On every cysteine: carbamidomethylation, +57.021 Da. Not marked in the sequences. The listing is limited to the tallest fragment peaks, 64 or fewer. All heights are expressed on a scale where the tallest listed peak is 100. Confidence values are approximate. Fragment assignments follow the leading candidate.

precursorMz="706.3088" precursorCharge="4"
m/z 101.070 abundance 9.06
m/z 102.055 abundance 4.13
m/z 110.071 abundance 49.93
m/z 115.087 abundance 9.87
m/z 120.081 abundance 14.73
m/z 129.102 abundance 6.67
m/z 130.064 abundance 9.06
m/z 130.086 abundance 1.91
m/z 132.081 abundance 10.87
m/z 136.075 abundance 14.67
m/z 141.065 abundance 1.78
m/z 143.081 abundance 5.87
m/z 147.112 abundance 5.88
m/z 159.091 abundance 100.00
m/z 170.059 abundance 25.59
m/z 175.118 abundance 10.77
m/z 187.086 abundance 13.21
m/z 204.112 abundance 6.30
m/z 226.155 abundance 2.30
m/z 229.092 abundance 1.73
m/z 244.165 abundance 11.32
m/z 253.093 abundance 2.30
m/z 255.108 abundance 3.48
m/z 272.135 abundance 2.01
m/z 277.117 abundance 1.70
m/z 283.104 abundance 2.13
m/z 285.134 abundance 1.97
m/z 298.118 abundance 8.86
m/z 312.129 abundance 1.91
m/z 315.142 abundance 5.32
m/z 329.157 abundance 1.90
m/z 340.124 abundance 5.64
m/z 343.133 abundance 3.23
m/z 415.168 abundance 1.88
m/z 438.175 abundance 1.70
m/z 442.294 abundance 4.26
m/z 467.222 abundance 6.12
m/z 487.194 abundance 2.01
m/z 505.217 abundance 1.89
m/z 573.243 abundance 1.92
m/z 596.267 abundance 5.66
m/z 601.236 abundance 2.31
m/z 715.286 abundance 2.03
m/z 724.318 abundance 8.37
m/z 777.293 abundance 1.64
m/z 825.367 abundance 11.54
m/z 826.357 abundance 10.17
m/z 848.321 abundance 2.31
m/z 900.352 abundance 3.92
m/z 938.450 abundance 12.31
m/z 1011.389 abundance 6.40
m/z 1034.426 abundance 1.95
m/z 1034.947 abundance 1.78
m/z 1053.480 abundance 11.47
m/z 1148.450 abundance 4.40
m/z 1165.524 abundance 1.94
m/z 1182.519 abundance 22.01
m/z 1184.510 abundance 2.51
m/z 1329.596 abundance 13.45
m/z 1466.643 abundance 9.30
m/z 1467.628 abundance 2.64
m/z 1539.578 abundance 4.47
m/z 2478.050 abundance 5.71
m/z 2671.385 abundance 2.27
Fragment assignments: y1 = 175.118 | y3 = 467.222 | y4 = 596.267 | y5 = 724.318 | y6 = 825.367 | y7 = 938.450 | y8 = 1053.480 | y9 = 1182.519 | y10 = 1329.596 | y11 = 1466.643 | b2 = 143.081 | b3 = 329.157 | a2 = 115.087 | internal-GGGG = 229.092 | internal-HD = 253.093 | internal-FE = 277.117 | internal-HF = 285.134 | internal-WQ = 315.142 | internal-HDAY = 487.194 | imm. Q = 101.070 | imm. E = 102.055 | imm. H = 110.071 | imm. F = 120.081 | imm. Y = 136.075 | imm. W = 159.091
Candidate peptides:
  AAWQGGGGAGGHDAYHFEDLTQEYER, probable, 90%
Modifications: none; Calculated mass: 2821.2117 Da; Share of listed intensity explained: 64%; Cleavages seen: 12 of 25; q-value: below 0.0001; Neutral mass: 2821.206 Da; Residues whose order the peaks leave open: Q4-Y15, Y24-E25

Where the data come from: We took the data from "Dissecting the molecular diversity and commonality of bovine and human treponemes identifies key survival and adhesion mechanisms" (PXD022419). Digestion enzyme: trypsin. Instrument used: Q Exactive.